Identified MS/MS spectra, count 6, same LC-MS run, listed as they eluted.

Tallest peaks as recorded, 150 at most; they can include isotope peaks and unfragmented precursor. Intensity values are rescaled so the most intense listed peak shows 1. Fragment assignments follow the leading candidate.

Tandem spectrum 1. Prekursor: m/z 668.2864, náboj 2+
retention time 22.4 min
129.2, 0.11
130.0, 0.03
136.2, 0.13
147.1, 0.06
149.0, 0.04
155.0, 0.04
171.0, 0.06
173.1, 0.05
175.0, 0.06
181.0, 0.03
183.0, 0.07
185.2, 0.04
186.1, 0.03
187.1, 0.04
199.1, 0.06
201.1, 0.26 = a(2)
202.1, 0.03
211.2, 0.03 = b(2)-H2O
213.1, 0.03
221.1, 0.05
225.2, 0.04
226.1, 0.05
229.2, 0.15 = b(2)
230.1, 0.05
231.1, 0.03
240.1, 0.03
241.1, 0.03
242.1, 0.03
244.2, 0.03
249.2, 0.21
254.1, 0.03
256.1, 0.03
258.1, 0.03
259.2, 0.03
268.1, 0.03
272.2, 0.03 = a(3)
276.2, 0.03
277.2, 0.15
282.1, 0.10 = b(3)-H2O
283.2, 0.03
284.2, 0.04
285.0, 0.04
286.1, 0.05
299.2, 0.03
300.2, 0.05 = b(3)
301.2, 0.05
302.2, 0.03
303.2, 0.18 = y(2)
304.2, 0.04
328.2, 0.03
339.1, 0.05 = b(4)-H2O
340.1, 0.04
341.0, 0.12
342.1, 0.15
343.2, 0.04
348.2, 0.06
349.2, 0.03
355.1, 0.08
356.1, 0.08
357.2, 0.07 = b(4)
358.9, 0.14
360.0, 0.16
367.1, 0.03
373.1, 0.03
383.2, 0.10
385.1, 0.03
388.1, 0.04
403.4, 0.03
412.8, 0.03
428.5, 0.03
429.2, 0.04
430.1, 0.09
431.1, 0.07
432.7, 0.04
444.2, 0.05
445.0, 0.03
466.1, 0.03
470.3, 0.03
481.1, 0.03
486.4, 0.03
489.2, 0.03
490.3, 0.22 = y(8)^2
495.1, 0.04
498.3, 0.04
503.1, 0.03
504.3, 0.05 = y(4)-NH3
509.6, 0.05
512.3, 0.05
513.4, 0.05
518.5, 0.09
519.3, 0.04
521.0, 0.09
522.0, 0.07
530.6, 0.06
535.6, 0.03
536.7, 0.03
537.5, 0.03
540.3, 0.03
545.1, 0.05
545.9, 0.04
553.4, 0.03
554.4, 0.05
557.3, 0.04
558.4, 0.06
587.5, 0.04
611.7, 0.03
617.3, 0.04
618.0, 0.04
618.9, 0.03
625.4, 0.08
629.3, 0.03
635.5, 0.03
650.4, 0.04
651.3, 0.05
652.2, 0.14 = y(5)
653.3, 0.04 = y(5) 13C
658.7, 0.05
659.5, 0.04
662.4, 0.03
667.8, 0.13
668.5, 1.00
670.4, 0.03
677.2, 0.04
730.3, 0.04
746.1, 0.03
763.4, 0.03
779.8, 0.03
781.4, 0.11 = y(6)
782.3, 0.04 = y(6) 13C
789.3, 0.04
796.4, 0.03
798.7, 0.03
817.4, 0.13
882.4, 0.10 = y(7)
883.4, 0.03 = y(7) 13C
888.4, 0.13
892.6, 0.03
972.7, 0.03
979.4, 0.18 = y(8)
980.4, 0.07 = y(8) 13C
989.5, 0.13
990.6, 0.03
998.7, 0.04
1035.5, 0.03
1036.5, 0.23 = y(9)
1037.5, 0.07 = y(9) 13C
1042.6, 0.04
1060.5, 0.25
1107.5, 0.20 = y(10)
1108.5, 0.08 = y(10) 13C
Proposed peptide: EVAGPTEMCDQR
ID confidence: 99%
Other candidates: none
Modified residues: none; Matched intensity: 25%

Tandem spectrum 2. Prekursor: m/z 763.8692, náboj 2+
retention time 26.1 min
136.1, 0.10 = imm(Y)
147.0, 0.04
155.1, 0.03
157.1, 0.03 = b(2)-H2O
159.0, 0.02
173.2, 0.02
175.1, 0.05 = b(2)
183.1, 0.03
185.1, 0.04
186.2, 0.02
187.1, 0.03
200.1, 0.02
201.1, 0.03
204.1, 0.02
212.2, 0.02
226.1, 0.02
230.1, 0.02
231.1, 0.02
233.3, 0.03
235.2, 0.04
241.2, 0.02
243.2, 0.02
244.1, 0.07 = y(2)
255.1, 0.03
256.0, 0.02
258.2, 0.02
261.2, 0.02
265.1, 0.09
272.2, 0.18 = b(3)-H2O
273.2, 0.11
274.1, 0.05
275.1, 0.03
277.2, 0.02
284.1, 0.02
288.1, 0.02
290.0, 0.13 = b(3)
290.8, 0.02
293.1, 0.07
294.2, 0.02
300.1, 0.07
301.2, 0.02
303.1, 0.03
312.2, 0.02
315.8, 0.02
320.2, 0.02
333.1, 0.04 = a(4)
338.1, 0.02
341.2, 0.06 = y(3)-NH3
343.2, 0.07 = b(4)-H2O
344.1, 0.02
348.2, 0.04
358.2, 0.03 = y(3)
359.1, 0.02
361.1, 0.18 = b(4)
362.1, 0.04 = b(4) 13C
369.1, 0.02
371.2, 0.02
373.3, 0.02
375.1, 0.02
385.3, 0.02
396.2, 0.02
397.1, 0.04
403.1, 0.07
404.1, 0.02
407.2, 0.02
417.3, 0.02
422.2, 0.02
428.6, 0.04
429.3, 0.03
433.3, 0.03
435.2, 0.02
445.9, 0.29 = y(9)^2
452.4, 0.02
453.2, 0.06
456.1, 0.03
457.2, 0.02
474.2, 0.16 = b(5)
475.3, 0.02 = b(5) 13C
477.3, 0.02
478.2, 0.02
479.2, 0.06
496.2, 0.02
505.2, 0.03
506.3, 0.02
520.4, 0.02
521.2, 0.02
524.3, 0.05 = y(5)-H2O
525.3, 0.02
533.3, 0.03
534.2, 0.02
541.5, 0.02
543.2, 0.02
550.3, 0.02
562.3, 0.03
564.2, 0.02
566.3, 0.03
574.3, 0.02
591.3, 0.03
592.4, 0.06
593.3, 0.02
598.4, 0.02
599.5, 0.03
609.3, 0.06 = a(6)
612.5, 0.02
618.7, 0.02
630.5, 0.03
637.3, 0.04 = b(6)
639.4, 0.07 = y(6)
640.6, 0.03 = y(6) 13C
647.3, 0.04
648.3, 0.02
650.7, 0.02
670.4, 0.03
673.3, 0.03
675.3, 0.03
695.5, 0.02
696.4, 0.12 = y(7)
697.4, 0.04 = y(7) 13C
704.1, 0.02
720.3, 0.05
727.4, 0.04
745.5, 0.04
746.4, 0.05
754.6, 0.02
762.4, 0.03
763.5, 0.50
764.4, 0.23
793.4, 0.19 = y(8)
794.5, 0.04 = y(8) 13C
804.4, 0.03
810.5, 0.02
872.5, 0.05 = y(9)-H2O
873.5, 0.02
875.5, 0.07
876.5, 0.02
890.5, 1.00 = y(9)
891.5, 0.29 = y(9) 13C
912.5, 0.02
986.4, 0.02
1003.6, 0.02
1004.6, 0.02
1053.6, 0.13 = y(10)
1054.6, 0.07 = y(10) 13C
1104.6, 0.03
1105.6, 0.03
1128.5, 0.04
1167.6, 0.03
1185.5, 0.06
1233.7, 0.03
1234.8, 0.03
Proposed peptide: ACDALYPPGPPSNPK
ID confidence: 99%
Other candidates: none
Modified residues: none; Matched intensity: 46%

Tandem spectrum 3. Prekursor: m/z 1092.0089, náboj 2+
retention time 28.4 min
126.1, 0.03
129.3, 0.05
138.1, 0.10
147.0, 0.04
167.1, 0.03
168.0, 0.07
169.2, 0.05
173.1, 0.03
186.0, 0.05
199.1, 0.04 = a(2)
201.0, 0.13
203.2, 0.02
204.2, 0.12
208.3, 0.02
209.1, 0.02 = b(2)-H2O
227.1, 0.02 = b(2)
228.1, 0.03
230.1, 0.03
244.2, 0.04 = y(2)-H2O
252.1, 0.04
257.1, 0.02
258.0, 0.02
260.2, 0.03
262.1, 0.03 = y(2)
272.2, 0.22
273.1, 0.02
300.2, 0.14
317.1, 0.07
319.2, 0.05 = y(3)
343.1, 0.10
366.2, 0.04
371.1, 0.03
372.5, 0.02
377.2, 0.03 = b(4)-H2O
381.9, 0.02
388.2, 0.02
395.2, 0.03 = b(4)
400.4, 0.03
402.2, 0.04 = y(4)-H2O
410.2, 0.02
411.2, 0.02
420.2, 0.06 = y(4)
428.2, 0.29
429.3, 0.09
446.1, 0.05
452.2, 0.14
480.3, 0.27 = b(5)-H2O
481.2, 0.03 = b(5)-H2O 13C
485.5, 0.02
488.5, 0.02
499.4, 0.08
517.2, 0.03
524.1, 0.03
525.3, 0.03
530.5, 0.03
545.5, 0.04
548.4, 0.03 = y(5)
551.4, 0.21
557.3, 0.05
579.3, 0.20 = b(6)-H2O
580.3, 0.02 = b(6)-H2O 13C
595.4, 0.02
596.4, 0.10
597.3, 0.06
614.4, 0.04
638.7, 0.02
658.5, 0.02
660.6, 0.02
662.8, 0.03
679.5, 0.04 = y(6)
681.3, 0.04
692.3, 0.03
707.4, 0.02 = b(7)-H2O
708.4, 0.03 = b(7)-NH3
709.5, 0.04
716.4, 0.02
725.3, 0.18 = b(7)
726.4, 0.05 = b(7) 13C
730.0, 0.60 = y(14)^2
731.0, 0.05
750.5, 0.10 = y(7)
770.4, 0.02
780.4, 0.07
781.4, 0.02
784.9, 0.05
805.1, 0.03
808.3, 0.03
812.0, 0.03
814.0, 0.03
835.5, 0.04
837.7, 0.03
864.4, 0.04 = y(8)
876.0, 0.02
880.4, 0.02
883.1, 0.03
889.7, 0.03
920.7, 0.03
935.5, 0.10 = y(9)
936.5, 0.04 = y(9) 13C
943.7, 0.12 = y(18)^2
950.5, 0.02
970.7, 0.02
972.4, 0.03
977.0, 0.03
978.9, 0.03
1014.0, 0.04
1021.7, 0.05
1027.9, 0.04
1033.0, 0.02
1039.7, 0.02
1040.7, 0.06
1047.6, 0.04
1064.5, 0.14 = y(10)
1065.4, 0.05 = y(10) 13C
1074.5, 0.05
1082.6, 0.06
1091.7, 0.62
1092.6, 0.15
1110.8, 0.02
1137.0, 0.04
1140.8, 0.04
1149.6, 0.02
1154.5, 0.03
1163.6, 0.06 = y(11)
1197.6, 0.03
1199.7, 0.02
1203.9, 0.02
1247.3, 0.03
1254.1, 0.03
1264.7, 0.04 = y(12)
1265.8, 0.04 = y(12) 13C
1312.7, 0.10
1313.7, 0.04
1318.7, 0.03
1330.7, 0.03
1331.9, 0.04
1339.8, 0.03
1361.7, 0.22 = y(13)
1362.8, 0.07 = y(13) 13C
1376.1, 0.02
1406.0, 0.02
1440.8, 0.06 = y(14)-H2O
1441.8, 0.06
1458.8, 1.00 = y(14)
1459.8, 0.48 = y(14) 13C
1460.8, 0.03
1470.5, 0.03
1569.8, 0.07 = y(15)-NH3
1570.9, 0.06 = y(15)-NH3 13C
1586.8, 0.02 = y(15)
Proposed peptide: EPAPCVQPPTVEANAMQTGDK
ID confidence: 98%
Other candidates: none
Modified residues: none; Matched intensity: 44%

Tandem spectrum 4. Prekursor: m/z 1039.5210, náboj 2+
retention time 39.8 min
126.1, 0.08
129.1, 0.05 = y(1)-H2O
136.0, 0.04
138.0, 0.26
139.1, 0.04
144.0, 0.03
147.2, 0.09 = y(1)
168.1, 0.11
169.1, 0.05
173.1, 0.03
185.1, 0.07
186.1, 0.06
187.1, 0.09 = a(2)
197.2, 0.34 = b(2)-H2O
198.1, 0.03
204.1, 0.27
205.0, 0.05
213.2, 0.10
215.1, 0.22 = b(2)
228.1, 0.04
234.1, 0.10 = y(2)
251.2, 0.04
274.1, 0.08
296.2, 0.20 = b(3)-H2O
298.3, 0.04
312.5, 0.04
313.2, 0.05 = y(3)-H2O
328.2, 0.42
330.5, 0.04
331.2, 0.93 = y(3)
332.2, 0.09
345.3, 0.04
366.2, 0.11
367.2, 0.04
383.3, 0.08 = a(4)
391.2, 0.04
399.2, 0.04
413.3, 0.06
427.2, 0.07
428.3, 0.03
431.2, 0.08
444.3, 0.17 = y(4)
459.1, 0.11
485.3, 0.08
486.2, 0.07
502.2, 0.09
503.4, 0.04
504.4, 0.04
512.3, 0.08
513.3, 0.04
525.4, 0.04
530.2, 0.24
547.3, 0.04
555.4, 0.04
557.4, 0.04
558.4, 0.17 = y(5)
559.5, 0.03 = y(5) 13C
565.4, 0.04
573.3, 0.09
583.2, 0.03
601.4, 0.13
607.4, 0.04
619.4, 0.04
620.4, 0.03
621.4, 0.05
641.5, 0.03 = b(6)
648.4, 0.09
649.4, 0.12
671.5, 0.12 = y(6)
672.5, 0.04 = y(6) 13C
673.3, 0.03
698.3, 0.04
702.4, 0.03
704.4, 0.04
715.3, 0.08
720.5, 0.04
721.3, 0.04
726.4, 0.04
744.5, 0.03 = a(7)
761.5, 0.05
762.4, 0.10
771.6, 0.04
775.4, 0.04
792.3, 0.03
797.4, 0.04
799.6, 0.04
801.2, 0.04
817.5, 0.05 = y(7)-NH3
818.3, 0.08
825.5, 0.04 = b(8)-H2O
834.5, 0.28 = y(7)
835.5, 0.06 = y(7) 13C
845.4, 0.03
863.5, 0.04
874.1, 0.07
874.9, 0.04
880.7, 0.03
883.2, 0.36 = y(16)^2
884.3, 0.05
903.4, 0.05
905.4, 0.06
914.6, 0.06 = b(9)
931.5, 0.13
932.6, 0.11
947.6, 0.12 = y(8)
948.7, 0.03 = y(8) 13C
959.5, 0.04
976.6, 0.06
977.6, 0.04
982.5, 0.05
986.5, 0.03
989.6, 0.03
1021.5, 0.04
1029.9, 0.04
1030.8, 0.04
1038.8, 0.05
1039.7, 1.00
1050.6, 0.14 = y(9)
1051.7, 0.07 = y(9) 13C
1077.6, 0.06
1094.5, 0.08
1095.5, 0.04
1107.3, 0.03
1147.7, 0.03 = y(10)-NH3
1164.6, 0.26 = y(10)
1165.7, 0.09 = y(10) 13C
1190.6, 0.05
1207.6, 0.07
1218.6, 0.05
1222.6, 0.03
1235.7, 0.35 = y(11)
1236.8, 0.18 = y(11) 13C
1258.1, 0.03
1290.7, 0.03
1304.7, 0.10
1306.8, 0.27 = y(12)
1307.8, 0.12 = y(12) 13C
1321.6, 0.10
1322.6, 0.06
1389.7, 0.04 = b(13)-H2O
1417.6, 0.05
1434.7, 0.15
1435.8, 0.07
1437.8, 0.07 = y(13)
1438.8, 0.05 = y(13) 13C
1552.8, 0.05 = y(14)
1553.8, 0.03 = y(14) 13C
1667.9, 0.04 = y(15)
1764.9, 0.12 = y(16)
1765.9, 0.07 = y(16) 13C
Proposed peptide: LTVPDDMAANCIYLNIPSK
ID confidence: 99%
Other candidates: none
Modified residues: none; Matched intensity: 42%

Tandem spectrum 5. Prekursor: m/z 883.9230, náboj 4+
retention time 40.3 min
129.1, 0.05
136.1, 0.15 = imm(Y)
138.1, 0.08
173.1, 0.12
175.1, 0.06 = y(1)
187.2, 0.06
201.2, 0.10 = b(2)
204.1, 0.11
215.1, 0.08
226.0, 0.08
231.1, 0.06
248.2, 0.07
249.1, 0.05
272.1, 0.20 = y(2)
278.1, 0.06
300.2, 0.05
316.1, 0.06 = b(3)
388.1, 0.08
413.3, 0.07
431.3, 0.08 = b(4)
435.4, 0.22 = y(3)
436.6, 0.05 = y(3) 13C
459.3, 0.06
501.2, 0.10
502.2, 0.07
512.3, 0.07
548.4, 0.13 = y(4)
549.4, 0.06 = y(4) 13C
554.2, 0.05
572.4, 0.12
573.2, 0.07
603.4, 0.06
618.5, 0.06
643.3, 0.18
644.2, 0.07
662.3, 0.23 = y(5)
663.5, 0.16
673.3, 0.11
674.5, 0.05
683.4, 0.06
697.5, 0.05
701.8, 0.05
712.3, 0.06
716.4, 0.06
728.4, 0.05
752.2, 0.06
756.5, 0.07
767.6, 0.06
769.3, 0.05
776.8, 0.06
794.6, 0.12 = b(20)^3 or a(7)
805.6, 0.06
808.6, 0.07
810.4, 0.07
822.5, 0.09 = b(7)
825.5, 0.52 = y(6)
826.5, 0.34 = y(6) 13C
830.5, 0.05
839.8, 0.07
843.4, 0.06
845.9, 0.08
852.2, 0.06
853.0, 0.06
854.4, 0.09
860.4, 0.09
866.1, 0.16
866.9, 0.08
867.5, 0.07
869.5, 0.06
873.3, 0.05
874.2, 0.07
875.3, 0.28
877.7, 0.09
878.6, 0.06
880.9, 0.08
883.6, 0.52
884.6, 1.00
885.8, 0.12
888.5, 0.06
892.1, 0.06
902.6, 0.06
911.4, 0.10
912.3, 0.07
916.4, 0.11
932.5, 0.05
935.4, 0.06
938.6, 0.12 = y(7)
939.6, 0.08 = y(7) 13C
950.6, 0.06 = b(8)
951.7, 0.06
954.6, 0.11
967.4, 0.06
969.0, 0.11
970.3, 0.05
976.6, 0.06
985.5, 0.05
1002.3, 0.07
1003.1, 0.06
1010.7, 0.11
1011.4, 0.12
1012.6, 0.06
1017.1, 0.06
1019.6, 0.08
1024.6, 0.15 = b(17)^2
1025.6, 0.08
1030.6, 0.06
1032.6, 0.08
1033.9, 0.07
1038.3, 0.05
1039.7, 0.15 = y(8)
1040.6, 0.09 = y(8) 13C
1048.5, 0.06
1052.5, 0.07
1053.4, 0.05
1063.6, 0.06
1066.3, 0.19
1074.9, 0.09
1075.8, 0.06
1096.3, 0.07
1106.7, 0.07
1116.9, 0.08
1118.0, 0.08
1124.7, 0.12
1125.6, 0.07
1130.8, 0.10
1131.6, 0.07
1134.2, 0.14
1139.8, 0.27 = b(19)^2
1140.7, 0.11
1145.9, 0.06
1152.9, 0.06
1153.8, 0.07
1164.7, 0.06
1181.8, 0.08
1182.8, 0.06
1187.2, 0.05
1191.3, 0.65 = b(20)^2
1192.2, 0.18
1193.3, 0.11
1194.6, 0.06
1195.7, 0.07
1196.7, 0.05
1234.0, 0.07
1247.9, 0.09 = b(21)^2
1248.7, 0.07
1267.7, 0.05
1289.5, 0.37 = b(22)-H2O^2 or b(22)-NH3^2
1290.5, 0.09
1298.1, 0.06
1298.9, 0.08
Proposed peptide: SLDDVEYKPWQYHAVTDTECLTLYNIYPR
ID confidence: 99%
Other candidates: none
Modified residues: none; Matched intensity: 29%

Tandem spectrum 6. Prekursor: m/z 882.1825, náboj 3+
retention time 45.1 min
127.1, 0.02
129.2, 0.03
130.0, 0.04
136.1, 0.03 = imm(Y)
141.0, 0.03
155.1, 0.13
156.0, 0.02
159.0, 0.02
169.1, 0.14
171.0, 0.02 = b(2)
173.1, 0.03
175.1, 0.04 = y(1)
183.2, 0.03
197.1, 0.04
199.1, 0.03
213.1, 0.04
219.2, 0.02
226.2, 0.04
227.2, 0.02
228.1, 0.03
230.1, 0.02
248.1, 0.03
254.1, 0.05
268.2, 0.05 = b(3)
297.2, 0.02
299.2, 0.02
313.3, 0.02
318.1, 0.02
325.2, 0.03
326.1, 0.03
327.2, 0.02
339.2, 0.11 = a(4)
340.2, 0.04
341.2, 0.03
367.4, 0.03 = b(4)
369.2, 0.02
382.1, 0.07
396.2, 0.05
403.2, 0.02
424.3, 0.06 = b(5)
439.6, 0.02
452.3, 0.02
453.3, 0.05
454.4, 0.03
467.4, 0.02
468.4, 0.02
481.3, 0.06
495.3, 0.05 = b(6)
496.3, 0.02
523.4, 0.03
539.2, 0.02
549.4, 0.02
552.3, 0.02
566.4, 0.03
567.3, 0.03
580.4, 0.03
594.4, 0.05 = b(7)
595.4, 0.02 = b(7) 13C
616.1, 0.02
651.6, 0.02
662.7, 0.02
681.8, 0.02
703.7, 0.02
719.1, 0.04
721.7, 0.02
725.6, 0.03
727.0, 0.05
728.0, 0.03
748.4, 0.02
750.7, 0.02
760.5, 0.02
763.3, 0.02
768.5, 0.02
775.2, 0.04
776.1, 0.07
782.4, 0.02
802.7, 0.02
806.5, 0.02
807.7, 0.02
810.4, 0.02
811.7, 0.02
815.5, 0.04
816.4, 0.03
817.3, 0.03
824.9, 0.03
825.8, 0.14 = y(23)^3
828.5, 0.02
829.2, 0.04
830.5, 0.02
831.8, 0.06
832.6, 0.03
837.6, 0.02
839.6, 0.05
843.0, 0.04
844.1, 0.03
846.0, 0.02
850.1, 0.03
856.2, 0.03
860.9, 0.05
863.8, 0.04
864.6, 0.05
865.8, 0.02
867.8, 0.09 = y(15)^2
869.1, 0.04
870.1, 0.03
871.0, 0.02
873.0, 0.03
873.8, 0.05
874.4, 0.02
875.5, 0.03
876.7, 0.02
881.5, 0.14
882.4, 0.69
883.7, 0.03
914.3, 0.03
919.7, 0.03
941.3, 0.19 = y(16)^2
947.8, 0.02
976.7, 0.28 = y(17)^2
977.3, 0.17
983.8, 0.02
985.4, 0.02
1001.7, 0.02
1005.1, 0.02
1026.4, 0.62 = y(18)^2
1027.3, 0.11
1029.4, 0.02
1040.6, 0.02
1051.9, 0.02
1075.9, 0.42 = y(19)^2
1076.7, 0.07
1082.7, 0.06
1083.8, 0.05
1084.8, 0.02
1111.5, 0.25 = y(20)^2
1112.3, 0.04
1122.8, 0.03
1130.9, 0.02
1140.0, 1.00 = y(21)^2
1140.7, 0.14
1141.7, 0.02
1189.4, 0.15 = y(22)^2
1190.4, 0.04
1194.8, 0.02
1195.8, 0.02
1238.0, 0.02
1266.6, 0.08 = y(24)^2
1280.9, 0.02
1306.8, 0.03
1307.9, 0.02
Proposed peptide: IGPVGAVVAFAILIAIVCYITQTRR
ID confidence: 99%
Other candidates: none
Modified residues: none; Matched intensity: 42%

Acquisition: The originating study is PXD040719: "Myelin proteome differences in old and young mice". Sample organism: Mus musculus. Myelin isolated by sucrose gradient ultracentrifugation; SDS/DTT lysis, iodoacetamide alkylation, acetone precipitation, LysC/trypsin digestion, HLB desalting; nanoAcquity C18 nanoLC with Orbitrap Fusion Lumos, label-free DDA, MaxQuant iBAQ. Sample conditions: strain: C57BL/6J; material: sciatic nerve myelin fraction (pooled nerves); extract: myelin isolated by sucrose gradient ultracentrifugation. The digestion used trypsin. The mass spectrometer used was Orbitrap Fusion Lumos, with HCD as the fragmentation method. Fragment m/z values are accurate only to about 0.5.